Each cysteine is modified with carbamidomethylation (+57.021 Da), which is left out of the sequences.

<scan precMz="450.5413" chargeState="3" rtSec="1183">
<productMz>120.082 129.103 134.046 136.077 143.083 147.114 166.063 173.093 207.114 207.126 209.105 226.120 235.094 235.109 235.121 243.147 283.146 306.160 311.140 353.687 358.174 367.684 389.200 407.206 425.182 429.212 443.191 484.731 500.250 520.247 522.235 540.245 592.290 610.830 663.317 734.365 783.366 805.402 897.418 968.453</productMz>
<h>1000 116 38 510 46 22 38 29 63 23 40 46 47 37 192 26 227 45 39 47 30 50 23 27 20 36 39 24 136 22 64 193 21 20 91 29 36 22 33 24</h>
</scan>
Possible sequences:
* FYAANKDPHATD (0.99)
Calculated monoisotopic mass: 1348.6048 Da | Intensity explained: 81% | Backbone bonds with an ion: 8 of 11 | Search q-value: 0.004 | Protein's organism: Trichoplusia ni | Neutral mass: 1348.602 Da | Specificity: one end was not made by the enzyme
Peaks accounted for: immonium F = 120.082 | y1 = 134.046 | immonium Y = 136.077 | internal AA = 143.083 | internal AT = 173.093 | internal YA-CO = 207.114 | internal PH-CO = 207.126 | internal HA = 209.105 | y2 = 235.094 | internal YA = 235.109 | internal PH = 235.121 | internal NK = 243.147 | a2 = 283.146 | internal PHA = 306.160 | b2 = 311.140 | internal NKD = 358.174 | internal PHAT = 407.206 | y4-H2O = 425.182 | internal ANKD = 429.212 | y4 = 443.191 | y9(2+) = 484.731 | y10(2+) = 520.247 | y5-H2O = 522.235 | y5 = 540.245 | y7 = 783.366 | y8 = 897.418 | y9 = 968.453

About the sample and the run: Sample source (organism): Trichoplusia ni. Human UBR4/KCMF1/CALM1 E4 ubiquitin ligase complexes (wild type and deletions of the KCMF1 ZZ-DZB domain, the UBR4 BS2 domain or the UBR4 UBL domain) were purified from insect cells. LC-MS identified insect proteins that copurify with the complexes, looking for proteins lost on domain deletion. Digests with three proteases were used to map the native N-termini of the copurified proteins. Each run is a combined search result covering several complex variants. The sample: strain: High Five cells; material: purified recombinant human UBR4/KCMF1/CALM1 complex with copurified insect proteins; extract: HisTrap affinity and size-exclusion purification. Protein cleavage by trypsin. Recorded with HCD fragmentation (instrument: Orbitrap Exploris 480).